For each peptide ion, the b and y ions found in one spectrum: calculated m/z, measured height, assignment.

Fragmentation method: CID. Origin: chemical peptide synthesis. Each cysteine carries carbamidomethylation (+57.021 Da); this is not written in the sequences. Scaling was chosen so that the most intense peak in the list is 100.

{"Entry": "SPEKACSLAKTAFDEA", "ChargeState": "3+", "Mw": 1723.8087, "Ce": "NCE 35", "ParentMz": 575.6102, "peak_list": [
  {"x": 219.098, "h": 2.0, "ion": "y2"},
  {"x": 314.135, "h": 2.0, "ion": "b3"},
  {"x": 334.124, "h": 2.0, "ion": "y3"},
  {"x": 337.152, "h": 2.0, "ion": "b6^2"},
  {"x": 380.668, "h": 2.0, "ion": "b7^2"},
  {"x": 426.709, "h": 3.0, "ion": "y8^2"},
  {"x": 437.210, "h": 11.0, "ion": "b8^2"},
  {"x": 442.230, "h": 2.0, "ion": "b4"},
  {"x": 472.729, "h": 6.0, "ion": "b9^2"},
  {"x": 481.193, "h": 5.0, "ion": "y4"},
  {"x": 483.251, "h": 4.0, "ion": "y9^2"},
  {"x": 513.267, "h": 5.0, "ion": "b5"},
  {"x": 526.767, "h": 12.0, "ion": "y10^2"},
  {"x": 536.776, "h": 22.0, "ion": "b10^2"},
  {"x": 552.230, "h": 9.0, "ion": "y5"},
  {"x": 587.300, "h": 3.0, "ion": "b11^2"},
  {"x": 606.782, "h": 2.0, "ion": "y11^2"},
  {"x": 622.819, "h": 23.0, "ion": "b12^2"},
  {"x": 642.300, "h": 5.0, "ion": "y12^2"},
  {"x": 653.278, "h": 3.0, "ion": "y6"},
  {"x": 673.297, "h": 3.0, "ion": "b6"},
  {"x": 696.353, "h": 24.0, "ion": "b13^2"},
  {"x": 706.348, "h": 4.0, "ion": "y13^2"},
  {"x": 753.867, "h": 63.0, "ion": "b14^2"},
  {"x": 760.329, "h": 4.0, "ion": "b7"},
  {"x": 770.869, "h": 7.0, "ion": "y14^2"},
  {"x": 781.373, "h": 3.0, "ion": "y7"},
  {"x": 818.388, "h": 100.0, "ion": "b15^2"},
  {"x": 819.396, "h": 22.0, "ion": "y15^2"},
  {"x": 852.410, "h": 5.0, "ion": "y8"},
  {"x": 873.413, "h": 2.0, "ion": "b8"},
  {"x": 944.451, "h": 2.0, "ion": "b9"},
  {"x": 965.494, "h": 1.0, "ion": "y9"}
]}

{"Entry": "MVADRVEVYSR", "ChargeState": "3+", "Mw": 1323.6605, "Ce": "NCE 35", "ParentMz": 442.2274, "peak_list": [
  {"x": 231.116, "h": 7.0, "ion": "b2"},
  {"x": 401.200, "h": 1.0, "ion": "b7^2"},
  {"x": 425.214, "h": 3.0, "ion": "y3"},
  {"x": 512.265, "h": 3.0, "ion": "y8^2"},
  {"x": 524.283, "h": 1.0, "ion": "y4"},
  {"x": 547.783, "h": 100.0, "ion": "y9^2"},
  {"x": 597.317, "h": 15.0, "ion": "y10^2"}
]}

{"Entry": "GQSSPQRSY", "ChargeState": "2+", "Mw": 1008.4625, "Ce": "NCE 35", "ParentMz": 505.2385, "peak_list": [
  {"x": 182.081, "h": 13.3, "ion": "y1"},
  {"x": 186.087, "h": 40.0, "ion": "b2"},
  {"x": 269.113, "h": 30.0, "ion": "y2"},
  {"x": 273.119, "h": 13.3, "ion": "b3"},
  {"x": 360.151, "h": 20.0, "ion": "b4"},
  {"x": 412.698, "h": 6.7, "ion": "y7^2"},
  {"x": 414.702, "h": 33.3, "ion": "b8^2"},
  {"x": 425.214, "h": 26.7, "ion": "y3"},
  {"x": 457.204, "h": 3.3, "ion": "b5"},
  {"x": 476.728, "h": 10.0, "ion": "y8^2"},
  {"x": 585.263, "h": 6.7, "ion": "b6"},
  {"x": 650.326, "h": 100.0, "ion": "y5"},
  {"x": 737.358, "h": 53.3, "ion": "y6"},
  {"x": 741.364, "h": 30.0, "ion": "b7"},
  {"x": 824.390, "h": 83.3, "ion": "y7"},
  {"x": 828.396, "h": 20.0, "ion": "b8"}
]}

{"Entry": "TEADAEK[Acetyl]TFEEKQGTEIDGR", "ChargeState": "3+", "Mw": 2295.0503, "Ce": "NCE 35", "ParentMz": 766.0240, "peak_list": [
  {"x": 231.098, "h": 3.0, "ion": "b2"},
  {"x": 232.140, "h": 1.0, "ion": "y2"},
  {"x": 302.135, "h": 1.0, "ion": "b3"},
  {"x": 417.162, "h": 2.0, "ion": "b4"},
  {"x": 460.251, "h": 2.0, "ion": "y4"},
  {"x": 488.199, "h": 2.0, "ion": "b5"},
  {"x": 502.262, "h": 2.0, "ion": "y9^2"},
  {"x": 566.783, "h": 3.0, "ion": "y10^2"},
  {"x": 589.294, "h": 3.0, "ion": "y5"},
  {"x": 617.241, "h": 2.0, "ion": "b6"},
  {"x": 631.305, "h": 3.0, "ion": "y11^2"},
  {"x": 647.278, "h": 1.0, "ion": "b11^2"},
  {"x": 690.342, "h": 4.0, "ion": "y6"},
  {"x": 704.839, "h": 4.0, "ion": "y12^2"},
  {"x": 747.363, "h": 17.0, "ion": "y7"},
  {"x": 755.363, "h": 8.0, "ion": "y13^2"},
  {"x": 787.347, "h": 2.0, "ion": "b7"},
  {"x": 803.865, "h": 1.0, "ion": "b14^2"},
  {"x": 840.415, "h": 12.0, "ion": "y14^2"},
  {"x": 854.389, "h": 3.0, "ion": "b15^2"},
  {"x": 875.422, "h": 2.0, "ion": "y8"},
  {"x": 888.395, "h": 2.0, "ion": "b8"},
  {"x": 904.937, "h": 13.0, "ion": "y15^2"},
  {"x": 918.910, "h": 1.0, "ion": "b16^2"},
  {"x": 940.455, "h": 16.0, "ion": "y16^2"},
  {"x": 975.452, "h": 1.0, "ion": "b17^2"},
  {"x": 997.969, "h": 25.0, "ion": "y17^2"},
  {"x": 1033.487, "h": 100.0, "ion": "y18^2"},
  {"x": 1035.463, "h": 3.0, "ion": "b9"},
  {"x": 1098.009, "h": 1.0, "ion": "y19^2"},
  {"x": 1293.548, "h": 1.0, "ion": "b11"}
]}

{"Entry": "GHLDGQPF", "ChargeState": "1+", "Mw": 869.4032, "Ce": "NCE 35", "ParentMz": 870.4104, "peak_list": [
  {"x": 308.172, "h": 4.0, "ion": "b3"},
  {"x": 423.199, "h": 7.0, "ion": "b4"},
  {"x": 480.220, "h": 2.0, "ion": "b5"},
  {"x": 608.279, "h": 100.0, "ion": "b6"},
  {"x": 676.330, "h": 4.0, "ion": "y6"},
  {"x": 705.331, "h": 4.0, "ion": "b7"}
]}